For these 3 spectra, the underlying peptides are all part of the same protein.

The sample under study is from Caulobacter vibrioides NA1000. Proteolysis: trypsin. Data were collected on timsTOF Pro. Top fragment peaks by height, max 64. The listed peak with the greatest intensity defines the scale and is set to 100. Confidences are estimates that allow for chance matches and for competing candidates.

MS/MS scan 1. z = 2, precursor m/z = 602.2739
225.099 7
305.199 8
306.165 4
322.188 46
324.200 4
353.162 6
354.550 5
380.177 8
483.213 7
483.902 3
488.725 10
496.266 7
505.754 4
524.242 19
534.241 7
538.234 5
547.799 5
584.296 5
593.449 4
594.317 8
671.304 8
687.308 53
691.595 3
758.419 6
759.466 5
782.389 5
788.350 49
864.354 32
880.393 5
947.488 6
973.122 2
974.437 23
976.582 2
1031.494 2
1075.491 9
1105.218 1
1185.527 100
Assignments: 687.308 = y5 | 788.350 = y6 | 322.188 = y2 | 864.354 = b7-18 | 974.437 = y7 | 524.242 = y4 | 1075.491 = y8
Best match: QTWTYSDFR
ID confidence: 99%

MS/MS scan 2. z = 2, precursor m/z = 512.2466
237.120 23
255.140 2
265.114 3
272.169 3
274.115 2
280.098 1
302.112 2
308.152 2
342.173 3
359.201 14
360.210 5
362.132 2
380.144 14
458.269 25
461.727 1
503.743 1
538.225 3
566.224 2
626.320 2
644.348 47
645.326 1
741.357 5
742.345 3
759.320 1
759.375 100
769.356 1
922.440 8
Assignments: 759.375 = y6 | 644.348 = y5 | 458.269 = y4 | 237.120 = a2 | 380.144 = b3 | 359.201 = y3 | 922.440 = y7 | 741.357 = y6-18 | 265.114 = b2 | 272.169 = y2 | 742.345 = y6-17 | 342.173 = y3-17 | 538.225 = a4 | 566.224 = b4 | 274.115 = internal DW-28 | 302.112 = internal DW | 255.140 = y2-17 | 362.132 = b3-18 | 461.727 = y7(2+)
Best match: TYDWVSPR
ID confidence: 99%

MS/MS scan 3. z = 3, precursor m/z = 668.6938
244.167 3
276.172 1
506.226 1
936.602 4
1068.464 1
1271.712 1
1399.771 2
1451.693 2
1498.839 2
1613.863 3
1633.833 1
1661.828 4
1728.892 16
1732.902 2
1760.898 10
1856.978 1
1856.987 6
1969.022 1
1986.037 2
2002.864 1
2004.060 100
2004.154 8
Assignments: 2004.060 = precursor | 1728.892 = y15 | 1760.898 = b15 | 1856.987 = y16 | 1661.828 = b14 | 936.602 = y8 | 244.167 = y2 | 1613.863 = y14 | 1399.771 = y12 | 1498.839 = y13 | 1732.902 = a15 | 1451.693 = b12 | 1068.464 = b9 | 276.172 = b2 | 1633.833 = a14 | 1271.712 = y11 | 506.226 = b4
Best match: FKDDVQYGDNRLPIVPK
ID confidence: 90%

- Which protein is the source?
  TonB dependent receptor (CCNA_03615, A0A0H3CDK2).

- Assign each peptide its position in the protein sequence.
  TYDWVSPR (438-445), QTWTYSDFR (558-566), FKDDVQYGDNRLPIVPK (567-583).

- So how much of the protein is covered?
  They account for 34 of the protein's 686 residues (5%).